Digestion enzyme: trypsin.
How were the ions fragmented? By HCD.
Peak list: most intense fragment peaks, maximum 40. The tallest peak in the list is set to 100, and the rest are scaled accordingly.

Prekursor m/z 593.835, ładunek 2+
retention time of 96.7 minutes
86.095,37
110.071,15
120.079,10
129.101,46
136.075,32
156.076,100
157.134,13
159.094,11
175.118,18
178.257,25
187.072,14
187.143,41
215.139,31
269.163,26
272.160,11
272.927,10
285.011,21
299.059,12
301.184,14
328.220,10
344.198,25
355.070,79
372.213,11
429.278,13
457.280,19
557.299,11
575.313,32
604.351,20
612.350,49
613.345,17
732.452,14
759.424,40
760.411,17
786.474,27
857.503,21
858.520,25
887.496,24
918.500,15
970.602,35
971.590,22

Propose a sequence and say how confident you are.
1) DAIKFPVFIH | 0.99

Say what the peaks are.
86.095 = Imm-L/I | 110.071 = Imm-H | 120.079 = Imm-F | 156.076 = y1 | 187.072 = b2 | 269.163 = y2 | 272.160 = a3 | 344.198 = FPV internal | 457.280 = PVFI internal | 557.299 = b5-H2O | 575.313 = b5 | 612.350 = y5 | 759.424 = y6 | 887.496 = y7 | 918.500 = b8

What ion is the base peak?
m/z 156.076 = y1; the last residue (H), charge 1+.